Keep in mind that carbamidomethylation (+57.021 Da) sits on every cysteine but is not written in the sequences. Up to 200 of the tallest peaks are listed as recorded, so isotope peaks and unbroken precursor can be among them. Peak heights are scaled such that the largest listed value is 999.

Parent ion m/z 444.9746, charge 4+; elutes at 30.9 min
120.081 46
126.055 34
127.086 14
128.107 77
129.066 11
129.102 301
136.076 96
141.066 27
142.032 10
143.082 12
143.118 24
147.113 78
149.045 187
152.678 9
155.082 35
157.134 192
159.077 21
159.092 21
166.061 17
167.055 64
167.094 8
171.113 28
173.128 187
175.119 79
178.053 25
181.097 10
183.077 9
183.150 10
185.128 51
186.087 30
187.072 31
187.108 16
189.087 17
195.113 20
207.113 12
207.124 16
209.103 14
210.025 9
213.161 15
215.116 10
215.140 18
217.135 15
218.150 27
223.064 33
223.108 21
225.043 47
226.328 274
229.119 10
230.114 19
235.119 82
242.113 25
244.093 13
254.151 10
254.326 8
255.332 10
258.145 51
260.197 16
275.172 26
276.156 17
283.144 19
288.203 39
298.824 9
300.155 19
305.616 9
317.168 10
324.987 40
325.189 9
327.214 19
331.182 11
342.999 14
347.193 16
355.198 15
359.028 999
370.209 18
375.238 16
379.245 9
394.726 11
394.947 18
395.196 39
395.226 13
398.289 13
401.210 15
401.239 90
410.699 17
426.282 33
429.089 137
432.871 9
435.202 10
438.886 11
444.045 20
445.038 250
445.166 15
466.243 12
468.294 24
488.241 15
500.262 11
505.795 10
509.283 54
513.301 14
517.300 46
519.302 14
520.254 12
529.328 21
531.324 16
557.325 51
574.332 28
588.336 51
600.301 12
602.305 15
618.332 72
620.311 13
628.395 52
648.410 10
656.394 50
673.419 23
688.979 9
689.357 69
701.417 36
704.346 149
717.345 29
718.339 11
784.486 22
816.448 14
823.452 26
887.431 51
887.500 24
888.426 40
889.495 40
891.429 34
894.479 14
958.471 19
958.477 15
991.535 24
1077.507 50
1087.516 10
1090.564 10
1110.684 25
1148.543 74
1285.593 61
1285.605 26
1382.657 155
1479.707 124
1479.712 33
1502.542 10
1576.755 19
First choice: VTPPPHAWASDSEARR, probability 99%
Modifications: none
Calculated mass: 1775.8703 Da
Precursor error: -0.6 ppm
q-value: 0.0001
From protein: NADH:ubiquinone oxidoreductase subunit V3 (Ndufv3, G3V644)
Location: 117-132
Organism: Rattus norvegicus
Measured neutral mass: 1775.869 Da
Order not fixed by the main ion series: V1-T2, S10-D11, S12-R15
Interpreted peaks:
- immonium W, 159.09
- a2, 173.13
- y1, 175.12
- y14(4+), 394.95
- b4, 395.23
- y7(2+), 410.70
- y5, 618.33
- y8, 891.43
- y9, 1077.51
- y10, 1148.54
- y11, 1285.61
- y12, 1382.66
- y13, 1479.71
- y14, 1576.76
Probable co-eluting peptide: RGLVMVKPGSIQPHQK (4+), giving y1 147.11, y2 275.17, b3 327.21, b4 426.28, y4 509.28, b5 557.33, b6 656.39, b7 784.49, y8 894.48, y9 991.54

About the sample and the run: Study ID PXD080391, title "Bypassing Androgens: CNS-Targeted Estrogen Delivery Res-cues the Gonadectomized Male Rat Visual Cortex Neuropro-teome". The sample material stems from Rattus norvegicus. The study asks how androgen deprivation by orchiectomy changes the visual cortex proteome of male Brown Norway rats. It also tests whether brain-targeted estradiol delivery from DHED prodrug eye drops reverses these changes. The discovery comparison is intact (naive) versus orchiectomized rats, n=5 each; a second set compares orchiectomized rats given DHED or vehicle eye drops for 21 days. Experimental condition: strain: Brown Norway; material: visual cortex. The peptides come from proteins digested with trypsin. Spectrometer: Orbitrap Exploris 480.